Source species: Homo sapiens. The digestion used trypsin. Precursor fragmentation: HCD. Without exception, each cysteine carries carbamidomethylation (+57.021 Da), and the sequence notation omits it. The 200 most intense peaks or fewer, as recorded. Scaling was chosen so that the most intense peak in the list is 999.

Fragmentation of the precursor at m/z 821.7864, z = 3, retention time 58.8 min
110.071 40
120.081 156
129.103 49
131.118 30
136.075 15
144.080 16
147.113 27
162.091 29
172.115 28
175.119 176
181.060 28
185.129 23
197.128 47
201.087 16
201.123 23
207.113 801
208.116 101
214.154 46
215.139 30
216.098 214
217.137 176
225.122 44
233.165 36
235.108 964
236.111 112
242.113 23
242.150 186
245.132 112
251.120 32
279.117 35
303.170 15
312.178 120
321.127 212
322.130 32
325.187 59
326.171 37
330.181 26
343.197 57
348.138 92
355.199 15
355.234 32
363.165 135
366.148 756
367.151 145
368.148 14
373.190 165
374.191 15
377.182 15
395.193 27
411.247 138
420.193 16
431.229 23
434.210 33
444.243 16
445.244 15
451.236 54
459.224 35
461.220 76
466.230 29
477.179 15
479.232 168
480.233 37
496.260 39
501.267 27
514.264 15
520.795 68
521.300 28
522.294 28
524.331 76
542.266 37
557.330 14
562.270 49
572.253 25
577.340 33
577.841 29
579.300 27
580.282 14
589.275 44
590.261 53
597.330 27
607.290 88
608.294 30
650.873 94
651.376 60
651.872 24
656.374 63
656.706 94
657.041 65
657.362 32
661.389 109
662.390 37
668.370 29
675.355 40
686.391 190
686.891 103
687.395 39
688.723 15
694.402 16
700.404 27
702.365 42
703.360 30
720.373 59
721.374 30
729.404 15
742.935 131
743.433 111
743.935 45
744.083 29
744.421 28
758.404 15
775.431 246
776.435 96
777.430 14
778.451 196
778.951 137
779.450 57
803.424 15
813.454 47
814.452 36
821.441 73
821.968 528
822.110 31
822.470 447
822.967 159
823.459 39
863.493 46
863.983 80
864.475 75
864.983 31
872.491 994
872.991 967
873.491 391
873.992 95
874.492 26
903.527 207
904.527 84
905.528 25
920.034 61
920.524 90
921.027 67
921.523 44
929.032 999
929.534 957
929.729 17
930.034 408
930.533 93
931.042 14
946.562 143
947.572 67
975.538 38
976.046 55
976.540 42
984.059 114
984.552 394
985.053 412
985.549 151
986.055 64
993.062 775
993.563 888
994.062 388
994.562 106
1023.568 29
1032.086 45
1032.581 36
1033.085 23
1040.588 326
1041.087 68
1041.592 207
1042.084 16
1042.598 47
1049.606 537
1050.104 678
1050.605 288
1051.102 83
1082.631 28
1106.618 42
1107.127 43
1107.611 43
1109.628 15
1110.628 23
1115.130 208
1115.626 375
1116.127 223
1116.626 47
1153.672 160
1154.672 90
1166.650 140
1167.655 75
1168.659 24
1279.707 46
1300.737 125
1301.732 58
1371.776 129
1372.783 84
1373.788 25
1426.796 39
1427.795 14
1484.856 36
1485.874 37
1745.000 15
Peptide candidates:
- SFMLQLTSAIAFLHKNHIVHR 99%
Calculated monoisotopic mass: 2462.3369 Da
Share of listed intensity explained: 81%
Protein match: Serine/threonine-protein kinase 35 (STK35, Q8TDR2)
Residues: 339-359
Stretches of unproven order: S1-F2, T7-S8
Explained peaks: 110.071 is Imm-H | 120.081 is Imm-F | 175.119 is y1 | 185.129 is AI internal | 197.128 is LT-18 internal | 207.113 is a2 | 208.116 is a2+i | 214.154 is LQ-28 internal | 215.139 is LT internal | 217.137 is ML-28 internal | 235.108 is b2 | 236.111 is b2+i | 242.150 is LQ internal | 245.132 is ML internal | 251.120 is FM-28 internal | 279.117 is FM internal | 312.178 is y2 | 325.187 is QLT-18 internal | 343.197 is QLT internal | 348.138 is b3-18 | 355.234 is LQL internal | 366.148 is b3 | 367.151 is b3+i | 373.190 is MLQ internal | 374.191 is MLQ internal+i | 411.247 is y3 | 451.236 is a4 | 461.220 is b4-18 | 479.232 is b4 | 480.233 is b4+i | 520.795 is y8^2 | 521.300 is y8^2+i | 524.331 is y4 | 577.340 is y9^2 | 577.841 is y9^2+i | 579.300 is a5 | 589.275 is b5-18 | 590.261 is b5-17 | 607.290 is b5 | 608.294 is b5+i | 650.873 is y10^2 | 651.376 is y10^2+i | 651.872 is y10^2+2i | 661.389 is y5 | 662.390 is y5+i | 686.391 is y11^2 | 686.891 is y11^2+i | 687.395 is y11^2+2i | 702.365 is b6-18 | 720.373 is b6 | 721.374 is b6+i | 742.935 is y12^2 | 743.433 is y12^2+i | 743.935 is y12^2+2i | 758.404 is y6-17 | 775.431 is y6 | 776.435 is y6+i | 778.451 is y13^2 | 778.951 is y13^2+i | 779.450 is y13^2+2i | 813.454 is y14-17^2 | 863.493 is y15-18^2 | 863.983 is y15-17^2 | 872.491 is y15^2 | 872.991 is y15^2+i | 873.491 is y15^2+2i | 873.992 is y15^2+3i | 903.527 is y7 | 904.527 is y7+i | 905.528 is y7+2i | 920.034 is y16-18^2 | 920.524 is y16-17^2 | 921.027 is y16-17^2+i | 921.523 is y16-17^2+2i | 929.032 is y16^2 | 929.534 is y16^2+i | 930.034 is y16^2+2i | 930.533 is y16^2+3i | 984.059 is y17-18^2 | 984.552 is y17-17^2 | 985.053 is y17-17^2+i | 985.549 is y17-17^2+2i | 986.055 is y17-17^2+3i | 993.062 is y17^2 | 993.563 is y17^2+i | 994.062 is y17^2+2i | 994.562 is y17^2+3i | 1023.568 is y8-17 | 1040.588 is y8 | 1041.592 is y8+i | 1042.598 is y8+2i | 1049.606 is y18^2 | 1050.104 is y18^2+i | 1050.605 is y18^2+2i | 1051.102 is y18^2+3i | 1106.618 is y19-17^2 | 1107.127 is y19-17^2+i | 1115.130 is y19^2 | 1115.626 is y19^2+i | 1116.127 is y19^2+2i | 1116.626 is y19^2+3i | 1153.672 is y9 | 1154.672 is y9+i | 1300.737 is y10 | 1301.732 is y10+i | 1371.776 is y11 | 1372.783 is y11+i | 1373.788 is y11+2i | 1484.856 is y12
Likely co-fragmented peptide: SQFIGYPITLFVEK, 2+, precursor 821.45. Ions: 147.113 is y1 | 216.098 is b2 | 363.165 is b3 | 522.294 is y4 | 946.562 is y8 | 1109.628 is y9 | 1166.650 is y10 | 1426.796 is y12